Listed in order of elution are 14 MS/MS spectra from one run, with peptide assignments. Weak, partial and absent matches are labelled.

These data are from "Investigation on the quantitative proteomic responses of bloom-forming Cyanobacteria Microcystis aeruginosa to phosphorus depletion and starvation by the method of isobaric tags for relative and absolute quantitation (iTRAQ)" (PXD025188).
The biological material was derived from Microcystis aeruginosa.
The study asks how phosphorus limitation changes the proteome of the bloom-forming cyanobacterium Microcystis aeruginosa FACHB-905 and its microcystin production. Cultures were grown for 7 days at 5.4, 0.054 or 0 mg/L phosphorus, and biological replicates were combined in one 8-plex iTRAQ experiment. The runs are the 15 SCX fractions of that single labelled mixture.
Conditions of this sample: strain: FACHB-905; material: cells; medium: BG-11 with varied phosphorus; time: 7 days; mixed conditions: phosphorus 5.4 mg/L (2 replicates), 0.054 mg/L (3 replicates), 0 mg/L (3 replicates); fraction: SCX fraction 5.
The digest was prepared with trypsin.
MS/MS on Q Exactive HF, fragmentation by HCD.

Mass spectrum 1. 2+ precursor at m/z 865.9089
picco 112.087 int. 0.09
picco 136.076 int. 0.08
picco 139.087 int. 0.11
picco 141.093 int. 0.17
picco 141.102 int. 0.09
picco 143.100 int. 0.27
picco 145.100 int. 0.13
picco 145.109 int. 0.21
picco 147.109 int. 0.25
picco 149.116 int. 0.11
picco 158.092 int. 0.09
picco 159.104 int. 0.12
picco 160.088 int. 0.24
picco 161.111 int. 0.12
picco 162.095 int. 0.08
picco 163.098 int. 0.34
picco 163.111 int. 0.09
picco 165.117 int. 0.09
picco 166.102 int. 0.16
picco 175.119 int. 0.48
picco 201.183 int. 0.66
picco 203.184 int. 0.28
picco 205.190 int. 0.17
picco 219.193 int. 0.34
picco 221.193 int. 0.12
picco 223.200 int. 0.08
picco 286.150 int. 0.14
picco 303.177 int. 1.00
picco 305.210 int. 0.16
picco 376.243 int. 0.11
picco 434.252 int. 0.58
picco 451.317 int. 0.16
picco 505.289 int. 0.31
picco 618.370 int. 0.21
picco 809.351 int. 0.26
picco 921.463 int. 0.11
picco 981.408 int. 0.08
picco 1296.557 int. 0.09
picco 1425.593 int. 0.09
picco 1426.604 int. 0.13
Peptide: [+304.2054]-EALMGDYNNDQR as its M+1 isotope
Match probability: 0.99
Runners-up: n/a
Calculated mass: 1728.8044 Da
Ion assignments: 303.177: y2, 434.252: b1, 175.119: y1, 505.289: b2, 809.351: y6, 618.370: b3, 305.210: whole tag, 286.150: y2-NH3, 921.463: b6, 1296.557: y11, 158.092: y1-NH3, 112.087: imm. R-NH3, 136.076: imm. Y, 981.408: y8

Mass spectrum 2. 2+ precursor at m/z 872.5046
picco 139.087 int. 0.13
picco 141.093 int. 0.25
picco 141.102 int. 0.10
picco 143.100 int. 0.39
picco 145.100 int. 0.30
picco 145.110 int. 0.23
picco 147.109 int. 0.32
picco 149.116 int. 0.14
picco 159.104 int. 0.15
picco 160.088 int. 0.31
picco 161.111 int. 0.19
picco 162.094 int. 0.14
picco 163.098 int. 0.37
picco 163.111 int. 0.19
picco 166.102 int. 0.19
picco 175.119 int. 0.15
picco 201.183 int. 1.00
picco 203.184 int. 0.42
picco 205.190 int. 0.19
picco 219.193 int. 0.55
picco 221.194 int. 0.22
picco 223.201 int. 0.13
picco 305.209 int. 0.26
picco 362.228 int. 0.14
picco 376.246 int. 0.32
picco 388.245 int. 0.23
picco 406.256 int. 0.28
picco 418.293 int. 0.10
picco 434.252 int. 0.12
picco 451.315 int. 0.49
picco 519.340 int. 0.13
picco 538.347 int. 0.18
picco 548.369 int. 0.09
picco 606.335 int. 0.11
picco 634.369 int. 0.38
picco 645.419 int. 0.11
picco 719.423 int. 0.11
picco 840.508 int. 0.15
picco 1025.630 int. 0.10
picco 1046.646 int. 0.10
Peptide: [+304.2054]-TLN[+0.9840]M[+15.9949]AAAVISK[+304.2054]
Match probability: 0.99
Runners-up: n/a
Calculated mass: 1743.0062 Da
Ion assignments: 451.315: y1, 634.369: b3, 406.256: b1, 305.209: whole tag, 538.347: y2, 840.508: parent-CH4SO²⁺, 519.340: b2, 1046.646: y8-CH4SO

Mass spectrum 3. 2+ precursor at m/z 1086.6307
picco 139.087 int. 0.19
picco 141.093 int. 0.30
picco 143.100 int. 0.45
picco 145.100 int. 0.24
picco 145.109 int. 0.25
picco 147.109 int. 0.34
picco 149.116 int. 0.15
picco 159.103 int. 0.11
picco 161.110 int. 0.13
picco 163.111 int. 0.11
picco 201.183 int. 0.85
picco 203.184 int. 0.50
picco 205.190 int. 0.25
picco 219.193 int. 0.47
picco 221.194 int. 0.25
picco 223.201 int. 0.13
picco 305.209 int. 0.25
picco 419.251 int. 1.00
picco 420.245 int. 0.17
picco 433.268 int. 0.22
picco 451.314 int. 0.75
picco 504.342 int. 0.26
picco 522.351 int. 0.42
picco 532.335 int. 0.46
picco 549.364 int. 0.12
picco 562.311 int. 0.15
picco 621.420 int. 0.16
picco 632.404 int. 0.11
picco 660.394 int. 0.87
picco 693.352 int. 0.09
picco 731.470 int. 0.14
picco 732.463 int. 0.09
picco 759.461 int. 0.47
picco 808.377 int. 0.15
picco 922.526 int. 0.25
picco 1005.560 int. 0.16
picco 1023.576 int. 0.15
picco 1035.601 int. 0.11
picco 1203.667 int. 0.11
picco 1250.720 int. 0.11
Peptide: [+304.2054]-NLQVYTINATQVAK[+304.2054] as its M+1 isotope
Match probability: 0.95
Runners-up: n/a
Calculated mass: 2170.2571 Da
Ion assignments: 419.251: b1, 660.394: b3, 451.314: y1, 759.461: b4, 532.335: b2, 522.351: y2, 504.342: a2, 305.209: whole tag, 922.526: b5, 621.420: y3, 1005.560: b6-H2O, 1023.576: b6, 731.470: y4-H2O, 1035.601: y7, 632.404: a3

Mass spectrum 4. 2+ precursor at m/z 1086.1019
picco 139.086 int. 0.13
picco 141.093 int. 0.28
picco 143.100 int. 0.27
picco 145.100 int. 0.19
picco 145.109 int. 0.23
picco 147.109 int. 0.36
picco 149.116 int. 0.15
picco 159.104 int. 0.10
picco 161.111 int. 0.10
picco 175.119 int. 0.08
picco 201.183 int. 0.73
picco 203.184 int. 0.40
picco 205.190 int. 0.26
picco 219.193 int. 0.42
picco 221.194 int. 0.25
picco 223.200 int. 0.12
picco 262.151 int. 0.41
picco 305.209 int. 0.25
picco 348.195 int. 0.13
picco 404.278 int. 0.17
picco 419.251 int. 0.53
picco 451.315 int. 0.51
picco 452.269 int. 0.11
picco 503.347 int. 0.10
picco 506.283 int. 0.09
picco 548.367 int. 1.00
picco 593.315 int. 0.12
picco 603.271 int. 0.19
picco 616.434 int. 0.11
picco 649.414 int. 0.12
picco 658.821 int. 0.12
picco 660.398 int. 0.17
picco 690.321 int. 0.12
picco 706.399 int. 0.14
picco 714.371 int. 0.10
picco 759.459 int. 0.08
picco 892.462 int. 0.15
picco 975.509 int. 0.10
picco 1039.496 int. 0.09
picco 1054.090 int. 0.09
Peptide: [+304.2054]-NSSLGEM[+15.9949]IQQLTPK[+304.2054] as its M+1 isotope
Match probability: 0.98
Runners-up: n/a
Calculated mass: 2169.1925 Da
Ion assignments: 548.367: y2, 419.251: b1, 451.315: y1, 305.209: whole tag, 892.462: b6, 706.399: b4, 649.414: y3, 593.315: b3, 506.283: b2, 1039.496: b7

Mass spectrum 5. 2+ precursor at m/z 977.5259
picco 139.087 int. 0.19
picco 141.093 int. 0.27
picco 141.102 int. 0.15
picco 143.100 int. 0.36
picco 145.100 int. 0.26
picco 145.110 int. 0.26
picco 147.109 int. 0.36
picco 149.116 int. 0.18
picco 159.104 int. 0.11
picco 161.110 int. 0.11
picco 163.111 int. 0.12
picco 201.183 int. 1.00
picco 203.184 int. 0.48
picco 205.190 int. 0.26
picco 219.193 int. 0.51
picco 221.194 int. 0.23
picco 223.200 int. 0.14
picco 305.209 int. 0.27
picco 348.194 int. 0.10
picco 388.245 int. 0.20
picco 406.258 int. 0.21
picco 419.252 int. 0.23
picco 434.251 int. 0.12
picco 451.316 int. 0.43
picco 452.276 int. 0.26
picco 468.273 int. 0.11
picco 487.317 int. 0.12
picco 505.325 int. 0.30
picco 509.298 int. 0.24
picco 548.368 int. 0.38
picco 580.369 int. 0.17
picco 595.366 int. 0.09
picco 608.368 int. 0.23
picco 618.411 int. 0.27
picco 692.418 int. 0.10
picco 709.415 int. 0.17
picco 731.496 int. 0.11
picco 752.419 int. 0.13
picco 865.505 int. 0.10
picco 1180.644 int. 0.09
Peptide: [+304.2054]-FGVTPEYLM[+15.9949]SGK[+304.2054] as its M+1 isotope
Match probability: 0.99
Runners-up: n/a
Calculated mass: 1952.0539 Da
Ion assignments: 451.316: y1, 305.209: whole tag, 452.276: b1, 509.298: b2, 608.368: b3, 580.369: a3, 709.415: b4, 595.366: y3, 1180.644: y8-CH4SO

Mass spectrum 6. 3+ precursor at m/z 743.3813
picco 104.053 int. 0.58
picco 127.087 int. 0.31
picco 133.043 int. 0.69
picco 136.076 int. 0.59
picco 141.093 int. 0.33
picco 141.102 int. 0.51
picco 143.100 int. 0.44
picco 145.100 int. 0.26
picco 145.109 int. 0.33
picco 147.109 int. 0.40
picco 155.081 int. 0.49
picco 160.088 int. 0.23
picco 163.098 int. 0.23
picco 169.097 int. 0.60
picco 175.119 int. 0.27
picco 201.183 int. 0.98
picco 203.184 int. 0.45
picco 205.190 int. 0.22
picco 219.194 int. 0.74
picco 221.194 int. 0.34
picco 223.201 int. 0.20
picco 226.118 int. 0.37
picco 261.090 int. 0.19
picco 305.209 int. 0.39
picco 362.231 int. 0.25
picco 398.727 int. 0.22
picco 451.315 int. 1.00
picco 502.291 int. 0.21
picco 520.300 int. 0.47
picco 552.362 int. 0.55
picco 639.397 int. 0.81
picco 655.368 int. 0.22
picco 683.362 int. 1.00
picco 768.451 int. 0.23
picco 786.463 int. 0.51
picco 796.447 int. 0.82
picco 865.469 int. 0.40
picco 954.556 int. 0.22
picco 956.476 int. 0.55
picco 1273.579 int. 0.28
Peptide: [+304.2054]-GGTYLC[+57.0215]MEGPAFSTK[+304.2054] as its M+1 isotope
Match probability: 0.99
Runners-up: n/a
Calculated mass: 2226.1274 Da
Ion assignments: 451.315: y1, 683.362: b4, 796.447: b5, 639.397: y3, 133.043: imm. C(cam), 169.097: PA internal, 136.076: imm. Y, 104.053: imm. M, 956.476: b6, 552.362: y2, 141.102: PA-CO internal, 786.463: y4, 155.081: GP internal, 520.300: b3, 305.209: whole tag, 226.118: GPA internal, 127.087: GP-CO internal, 1273.579: b9, 362.231: b1, 768.451: y4-H2O, 954.556: y6, 655.368: a4, 502.291: b3-H2O, 261.090: ME internal

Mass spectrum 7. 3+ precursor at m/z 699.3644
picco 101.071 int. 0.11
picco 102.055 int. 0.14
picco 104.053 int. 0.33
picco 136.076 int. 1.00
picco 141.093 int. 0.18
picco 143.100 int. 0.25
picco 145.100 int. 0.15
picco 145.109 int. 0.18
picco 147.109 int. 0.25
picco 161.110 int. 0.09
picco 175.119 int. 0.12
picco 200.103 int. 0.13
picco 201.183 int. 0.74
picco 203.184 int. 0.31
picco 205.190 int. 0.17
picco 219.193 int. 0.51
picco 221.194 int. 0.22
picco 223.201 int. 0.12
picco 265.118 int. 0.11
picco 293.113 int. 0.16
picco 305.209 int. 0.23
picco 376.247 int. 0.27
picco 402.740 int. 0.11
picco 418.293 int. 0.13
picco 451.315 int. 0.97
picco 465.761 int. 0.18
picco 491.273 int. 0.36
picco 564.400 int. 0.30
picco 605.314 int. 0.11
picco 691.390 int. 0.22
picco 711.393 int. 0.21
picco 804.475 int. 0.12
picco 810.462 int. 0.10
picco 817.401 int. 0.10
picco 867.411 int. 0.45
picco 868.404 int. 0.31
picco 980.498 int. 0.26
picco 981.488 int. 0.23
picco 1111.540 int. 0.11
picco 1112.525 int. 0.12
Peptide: [+304.2054]-AN[+0.9840]NFDLMYEQ[+0.9840]IK[+304.2054]
Match probability: 0.90
Runners-up: [+304.2054]-AN[+0.9840]NFDLMYEQIK[+304.2054] as its M+1 isotope, 0.10
A deamidated peptide is hard to tell from a heavier isotope of the unmodified one.
Calculated mass: 2095.0757 Da
Ion assignments, assuming the first: 136.076: imm. Y, 451.315: y1, 867.411: b5, 491.273: b2, 104.053: imm. M, 564.400: y2, 376.247: b1, 980.498: b6, 305.209: whole tag, 293.113: YE internal, 102.055: imm. E, 804.475: y4-H2O, 265.118: YE-CO internal, 402.740: y4-H2O²⁺, 1111.540: b7, 605.314: b3

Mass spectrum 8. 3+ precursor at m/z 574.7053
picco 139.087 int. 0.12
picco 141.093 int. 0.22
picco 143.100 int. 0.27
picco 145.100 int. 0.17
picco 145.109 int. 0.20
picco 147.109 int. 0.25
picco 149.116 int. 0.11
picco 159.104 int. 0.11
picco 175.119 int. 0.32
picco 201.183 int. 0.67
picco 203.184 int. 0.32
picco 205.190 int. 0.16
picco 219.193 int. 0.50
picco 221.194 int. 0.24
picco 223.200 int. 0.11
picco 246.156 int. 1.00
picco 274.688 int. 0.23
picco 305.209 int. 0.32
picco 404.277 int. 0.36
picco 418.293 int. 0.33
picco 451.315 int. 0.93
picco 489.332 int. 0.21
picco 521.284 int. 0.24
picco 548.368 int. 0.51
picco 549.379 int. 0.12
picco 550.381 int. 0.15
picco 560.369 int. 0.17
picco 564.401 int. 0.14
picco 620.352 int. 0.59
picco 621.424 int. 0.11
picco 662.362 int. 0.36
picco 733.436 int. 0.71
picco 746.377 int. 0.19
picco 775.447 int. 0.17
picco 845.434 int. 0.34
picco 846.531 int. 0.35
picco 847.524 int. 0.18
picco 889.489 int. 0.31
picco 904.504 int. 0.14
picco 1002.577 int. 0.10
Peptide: [+304.2054]-SEVIILLTPK[+304.2054] as its M+1 isotope
Match probability: 0.99
Runners-up: n/a
Calculated mass: 1720.0960 Da
Ion assignments: 451.315: y1, 733.436: b4, 620.352: b3, 548.368: y2, 305.209: whole tag, 521.284: b2, 274.688: y2²⁺

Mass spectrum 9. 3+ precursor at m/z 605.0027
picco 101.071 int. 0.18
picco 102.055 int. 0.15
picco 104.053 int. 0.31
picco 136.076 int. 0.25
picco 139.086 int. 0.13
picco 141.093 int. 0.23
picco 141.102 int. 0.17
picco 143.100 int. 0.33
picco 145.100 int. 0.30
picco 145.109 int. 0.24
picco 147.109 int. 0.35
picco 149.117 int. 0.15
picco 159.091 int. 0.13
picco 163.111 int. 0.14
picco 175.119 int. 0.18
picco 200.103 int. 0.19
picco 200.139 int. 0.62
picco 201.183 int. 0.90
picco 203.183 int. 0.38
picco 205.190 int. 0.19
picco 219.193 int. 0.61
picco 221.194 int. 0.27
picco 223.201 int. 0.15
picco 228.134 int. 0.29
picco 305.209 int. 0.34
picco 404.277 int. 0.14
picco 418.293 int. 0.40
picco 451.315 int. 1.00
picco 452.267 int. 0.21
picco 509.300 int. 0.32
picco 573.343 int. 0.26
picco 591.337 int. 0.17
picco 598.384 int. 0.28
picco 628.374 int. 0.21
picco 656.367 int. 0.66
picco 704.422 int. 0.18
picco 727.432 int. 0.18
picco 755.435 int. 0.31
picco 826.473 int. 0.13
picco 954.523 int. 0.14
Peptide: [+304.2054]-FGFVAQMEFK[+304.2054] as its M+1 isotope
Match probability: 0.99
Runners-up: n/a
Calculated mass: 1810.9901 Da
Ion assignments: 451.315: y1, 656.367: b3, 305.209: whole tag, 509.300: b2, 755.435: b4, 104.053: imm. M, 598.384: y2, 628.374: a3, 101.071: imm. Q, 727.432: y3, 102.055: imm. E, 954.523: b6, 826.473: b5

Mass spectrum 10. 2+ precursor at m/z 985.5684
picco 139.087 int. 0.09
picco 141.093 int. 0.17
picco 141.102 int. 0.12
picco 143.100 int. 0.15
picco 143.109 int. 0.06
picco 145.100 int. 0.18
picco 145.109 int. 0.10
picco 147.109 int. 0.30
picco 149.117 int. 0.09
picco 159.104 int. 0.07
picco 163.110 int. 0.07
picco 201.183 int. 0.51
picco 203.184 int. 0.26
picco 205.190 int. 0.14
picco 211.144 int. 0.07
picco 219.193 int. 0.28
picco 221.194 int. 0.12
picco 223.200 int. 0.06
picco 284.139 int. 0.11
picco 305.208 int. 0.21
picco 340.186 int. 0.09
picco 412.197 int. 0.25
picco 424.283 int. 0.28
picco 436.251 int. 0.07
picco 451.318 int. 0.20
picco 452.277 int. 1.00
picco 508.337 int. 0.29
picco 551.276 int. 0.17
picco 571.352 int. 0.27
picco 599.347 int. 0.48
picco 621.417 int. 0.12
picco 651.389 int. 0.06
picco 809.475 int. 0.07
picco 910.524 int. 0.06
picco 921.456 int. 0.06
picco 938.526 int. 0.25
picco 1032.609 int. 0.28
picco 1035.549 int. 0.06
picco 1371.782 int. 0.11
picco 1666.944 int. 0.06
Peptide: [+304.2054]-MDLQELLAVAEK[+304.2054] as its M+2 isotope
Match probability: 0.75
Runners-up: n/a
Ion assignments: 305.208: whole tag, 451.318: y1, 551.276: b2, 436.251: b1, 921.456: b5, 651.389: y3

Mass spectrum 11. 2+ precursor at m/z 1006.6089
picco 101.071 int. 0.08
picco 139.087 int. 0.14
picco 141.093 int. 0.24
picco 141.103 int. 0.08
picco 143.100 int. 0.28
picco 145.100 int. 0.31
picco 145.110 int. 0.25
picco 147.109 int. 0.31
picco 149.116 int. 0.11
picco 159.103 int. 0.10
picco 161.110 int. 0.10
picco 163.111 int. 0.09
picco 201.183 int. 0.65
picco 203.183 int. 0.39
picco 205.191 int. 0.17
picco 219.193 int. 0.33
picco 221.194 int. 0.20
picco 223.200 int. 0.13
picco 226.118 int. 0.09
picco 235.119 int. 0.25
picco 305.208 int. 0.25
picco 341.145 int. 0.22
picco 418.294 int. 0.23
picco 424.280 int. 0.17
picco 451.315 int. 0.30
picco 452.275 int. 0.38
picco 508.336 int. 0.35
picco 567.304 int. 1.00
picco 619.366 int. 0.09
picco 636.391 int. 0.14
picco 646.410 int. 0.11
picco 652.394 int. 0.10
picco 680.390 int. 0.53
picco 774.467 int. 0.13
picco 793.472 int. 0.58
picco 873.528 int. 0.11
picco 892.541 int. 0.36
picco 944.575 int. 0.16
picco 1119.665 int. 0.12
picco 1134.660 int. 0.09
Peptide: [+304.2054]-FDLLVLEQIQGK[+304.2054] as its M+1 isotope
Match probability: 0.99
Runners-up: n/a
Calculated mass: 2010.1975 Da
Ion assignments: 567.304: b2, 793.472: b4, 680.390: b3, 452.275: b1, 892.541: b5, 508.336: y2, 451.315: y1, 305.208: whole tag, 424.280: a1, 636.391: y3, 1119.665: y7, 652.394: a3, 619.366: y3-NH3, 1134.660: b7, 101.071: imm. Q

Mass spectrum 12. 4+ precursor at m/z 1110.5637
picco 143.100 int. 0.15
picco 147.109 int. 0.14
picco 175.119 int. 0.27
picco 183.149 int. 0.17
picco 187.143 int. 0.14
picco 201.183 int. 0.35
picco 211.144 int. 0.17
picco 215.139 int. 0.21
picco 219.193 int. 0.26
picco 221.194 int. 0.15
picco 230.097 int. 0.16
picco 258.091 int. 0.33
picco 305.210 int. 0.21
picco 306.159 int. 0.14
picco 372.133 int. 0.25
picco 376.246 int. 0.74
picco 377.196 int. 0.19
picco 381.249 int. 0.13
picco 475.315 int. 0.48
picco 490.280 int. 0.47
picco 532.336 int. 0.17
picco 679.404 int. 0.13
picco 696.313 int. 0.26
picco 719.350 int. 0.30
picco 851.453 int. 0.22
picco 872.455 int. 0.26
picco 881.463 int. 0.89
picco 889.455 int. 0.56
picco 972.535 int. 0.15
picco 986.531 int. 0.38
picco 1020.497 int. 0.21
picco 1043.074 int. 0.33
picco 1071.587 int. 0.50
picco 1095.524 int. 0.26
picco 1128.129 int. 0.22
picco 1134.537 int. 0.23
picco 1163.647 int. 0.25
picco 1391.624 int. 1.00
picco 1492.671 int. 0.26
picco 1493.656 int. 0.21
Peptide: [+304.2054]-AVGFGDEDFSK[+304.2054]PIIGIAN[+0.9840]GFSTITPC[+57.0215]NMGINDLAMR as its M+1 isotope
Match probability: 0.60
Runners-up: [+304.2054]-AVGFGDEDFSK[+304.2054]PIIGIANGFSTITPC[+57.0215]NMGINDLAMR as its M+2 isotope, 0.30
A deamidated peptide is hard to tell from a heavier isotope of the unmodified one.
Ion assignments, assuming the first: 1391.624: y12, 881.463: b11²⁺, 376.246: b1, 889.455: y8, 1071.587: b15²⁺, 475.315: b2, 490.280: y4, 986.531: b13²⁺, 1043.074: b14²⁺, 258.091: PC[+57.0215] internal, 719.350: y6, 175.119: y1, 1095.524: b8, 872.455: b11-H2O²⁺, 1492.671: y13, 696.313: y12²⁺, 1163.647: b17²⁺, 372.133: PC[+57.0215]N internal, 1134.537: y10, 851.453: b6, 1128.129: b16²⁺, 1020.497: y9, 305.210: whole tag, 215.139: TI internal, 377.196: y3, 183.149: PI-CO internal, 211.144: PI internal, 532.336: b3, 230.097: PC[+57.0215]-CO internal, 306.159: y2, 187.143: TI-CO internal, 381.249: PIIG internal, 679.404: b4

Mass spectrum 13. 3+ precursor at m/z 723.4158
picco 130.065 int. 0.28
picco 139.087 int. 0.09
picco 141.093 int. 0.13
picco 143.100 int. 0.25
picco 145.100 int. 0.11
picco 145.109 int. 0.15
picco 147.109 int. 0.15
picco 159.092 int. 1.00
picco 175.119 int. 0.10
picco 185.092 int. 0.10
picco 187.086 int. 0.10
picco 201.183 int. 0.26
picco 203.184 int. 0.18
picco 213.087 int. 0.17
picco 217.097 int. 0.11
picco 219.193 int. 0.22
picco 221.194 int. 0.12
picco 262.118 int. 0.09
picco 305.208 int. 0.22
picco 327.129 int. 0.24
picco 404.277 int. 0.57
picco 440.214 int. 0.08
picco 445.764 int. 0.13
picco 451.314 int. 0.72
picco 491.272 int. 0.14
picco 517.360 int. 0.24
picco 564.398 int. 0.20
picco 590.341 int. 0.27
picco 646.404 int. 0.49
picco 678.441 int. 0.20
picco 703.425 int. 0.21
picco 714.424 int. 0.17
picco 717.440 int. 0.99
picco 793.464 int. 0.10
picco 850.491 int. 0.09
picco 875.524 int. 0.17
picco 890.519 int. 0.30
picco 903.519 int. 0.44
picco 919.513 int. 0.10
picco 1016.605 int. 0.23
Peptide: [+304.2054]-VLEAWLFNPDNLK[+304.2054] as its M+1 isotope
Match probability: 0.95
Runners-up: n/a
Calculated mass: 2166.2298 Da
Ion assignments: 159.092: imm. W, 717.440: b4, 451.314: y1, 404.277: b1, 646.404: b3, 903.519: b5, 890.519: y5, 327.129: NPD internal, 517.360: b2, 1016.605: b6, 305.208: whole tag, 564.398: y2, 678.441: y3, 875.524: a5, 213.087: PD internal, 445.764: y5²⁺, 185.092: PD-CO internal, 793.464: y4, 262.118: FN internal, 440.214: PDNL internal

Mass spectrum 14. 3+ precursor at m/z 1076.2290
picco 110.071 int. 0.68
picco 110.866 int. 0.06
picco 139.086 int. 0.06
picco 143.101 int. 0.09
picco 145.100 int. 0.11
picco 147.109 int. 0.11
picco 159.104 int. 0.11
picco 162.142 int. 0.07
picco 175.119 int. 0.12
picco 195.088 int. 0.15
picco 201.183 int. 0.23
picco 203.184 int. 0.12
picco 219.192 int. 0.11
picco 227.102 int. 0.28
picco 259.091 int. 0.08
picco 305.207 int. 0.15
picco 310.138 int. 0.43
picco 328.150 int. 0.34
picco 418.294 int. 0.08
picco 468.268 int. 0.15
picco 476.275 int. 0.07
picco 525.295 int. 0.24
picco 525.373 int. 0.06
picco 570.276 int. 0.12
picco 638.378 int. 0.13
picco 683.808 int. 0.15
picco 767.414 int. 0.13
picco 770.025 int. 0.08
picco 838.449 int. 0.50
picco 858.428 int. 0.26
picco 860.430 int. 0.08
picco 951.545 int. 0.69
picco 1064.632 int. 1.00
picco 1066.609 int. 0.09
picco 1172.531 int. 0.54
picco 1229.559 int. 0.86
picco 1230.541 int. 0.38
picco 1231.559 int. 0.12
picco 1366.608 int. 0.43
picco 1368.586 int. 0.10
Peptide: [+304.2054]-YGIEAILPETIELIHGPGC[+57.0215]PVC[+57.0215]VMPR as its M+1 isotope
Match probability: 0.90
Runners-up: n/a
Calculated mass: 3224.6703 Da
Ion assignments: 1064.632: b7, 1229.559: y11, 951.545: b6, 110.071: imm. H, 1172.531: y10, 838.449: b5, 1366.608: y12, 310.138: PET-H2O internal, 328.150: PET internal, 227.102: PE internal, 858.428: y7, 525.295: b2, 468.268: b1, 195.088: HG internal, 683.808: y12²⁺, 638.378: b3, 767.414: b4, 570.276: PETIE internal, 175.119: y1